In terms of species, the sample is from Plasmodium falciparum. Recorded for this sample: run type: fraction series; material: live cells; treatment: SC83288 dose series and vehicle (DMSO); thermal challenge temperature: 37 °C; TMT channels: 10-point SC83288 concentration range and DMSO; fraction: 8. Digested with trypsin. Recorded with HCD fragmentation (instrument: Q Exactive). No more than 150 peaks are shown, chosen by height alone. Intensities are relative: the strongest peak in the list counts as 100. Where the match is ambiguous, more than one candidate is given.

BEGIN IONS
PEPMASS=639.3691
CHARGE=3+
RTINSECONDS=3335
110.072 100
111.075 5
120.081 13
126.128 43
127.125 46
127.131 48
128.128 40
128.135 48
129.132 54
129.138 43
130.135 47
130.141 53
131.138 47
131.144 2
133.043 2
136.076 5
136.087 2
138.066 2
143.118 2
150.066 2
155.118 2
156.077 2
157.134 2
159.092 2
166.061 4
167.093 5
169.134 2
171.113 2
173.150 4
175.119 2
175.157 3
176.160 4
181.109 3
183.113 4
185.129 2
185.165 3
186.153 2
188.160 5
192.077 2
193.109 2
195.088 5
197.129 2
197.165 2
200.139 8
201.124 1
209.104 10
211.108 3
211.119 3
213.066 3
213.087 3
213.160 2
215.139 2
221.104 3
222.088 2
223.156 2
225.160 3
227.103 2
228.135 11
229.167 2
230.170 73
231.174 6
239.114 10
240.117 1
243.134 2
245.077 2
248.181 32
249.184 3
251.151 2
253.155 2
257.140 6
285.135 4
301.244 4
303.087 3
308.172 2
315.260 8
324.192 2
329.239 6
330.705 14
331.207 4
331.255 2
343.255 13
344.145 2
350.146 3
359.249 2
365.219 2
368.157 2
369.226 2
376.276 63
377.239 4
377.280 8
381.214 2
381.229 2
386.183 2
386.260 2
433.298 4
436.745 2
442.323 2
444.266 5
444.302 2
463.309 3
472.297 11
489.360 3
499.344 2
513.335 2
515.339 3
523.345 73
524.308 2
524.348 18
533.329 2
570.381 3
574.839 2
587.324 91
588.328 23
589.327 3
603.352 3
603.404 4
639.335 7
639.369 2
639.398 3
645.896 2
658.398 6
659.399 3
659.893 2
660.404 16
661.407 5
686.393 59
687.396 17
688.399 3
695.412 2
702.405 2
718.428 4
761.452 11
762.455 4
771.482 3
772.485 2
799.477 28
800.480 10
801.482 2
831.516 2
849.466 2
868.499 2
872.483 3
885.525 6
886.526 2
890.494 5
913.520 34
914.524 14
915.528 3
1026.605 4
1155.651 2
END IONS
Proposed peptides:
- (+229.16)-IEDVLNIETHFK(+229.16)	firm, 99%
Molecular formula: C82[13C]8H144N18[15N]2O25
Calculated monoisotopic mass: 1915.0821 Da
Mass error: +1.8 ppm
Share of listed intensity explained: 85%
Bonds covered: 11 of 11
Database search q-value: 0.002
Neutral mass: 1915.085 Da
Stretches of unproven order: none
Peaks accounted for:
376.276 → y1
523.345 → y2
660.404 → y3
330.705 → y3++
761.452 → y4
381.229 → y4++
890.494 → y5
343.255 → b1
472.297 → b2
587.324 → b3
686.393 → b4
799.477 → b5
913.520 → b6
1026.605 → b7
1155.651 → b8
359.249 → y1-NH3
872.483 → y5-H2O
436.745 → y5-H2O++
315.260 → a1
444.302 → a2
658.398 → a4
771.482 → a5
885.525 → a6
639.369 → parent+++
185.165 → VL-CO internal
200.139 → LN-CO internal
211.119 → TH-CO internal
213.160 → VL internal
215.139 → IE-CO internal
221.104 → TH-H2O internal
228.135 → LN internal
239.114 → TH internal
243.134 → IE internal
245.077 → ED internal
257.140 → HF-CO internal
285.135 → HF internal
344.145 → EDV internal
350.146 → ETH-H2O internal
368.157 → ETH internal
386.183 → THF internal
110.072 → Imm-H
120.081 → Imm-F
230.170 → whole tag
126.128 → reporter
127.125 → reporter
127.131 → reporter
128.128 → reporter
128.135 → reporter
129.132 → reporter
129.138 → reporter
130.135 → reporter
130.141 → reporter
131.138 → reporter
131.144 → reporter
111.075 → Imm-H 13C
231.174 → whole tag 13C
240.117 → TH internal 13C
331.207 → y3++ 13C
377.280 → y1 13C
524.348 → y2 13C
588.328 → b3 13C
589.327 → b3 13C2
659.399 → a4 13C
661.407 → y3 13C
687.396 → b4 13C
688.399 → b4 13C2
762.455 → y4 13C
772.485 → a5 13C
800.480 → b5 13C
801.482 → b5 13C2
886.526 → a6 13C
914.524 → b6 13C
915.528 → b6 13C2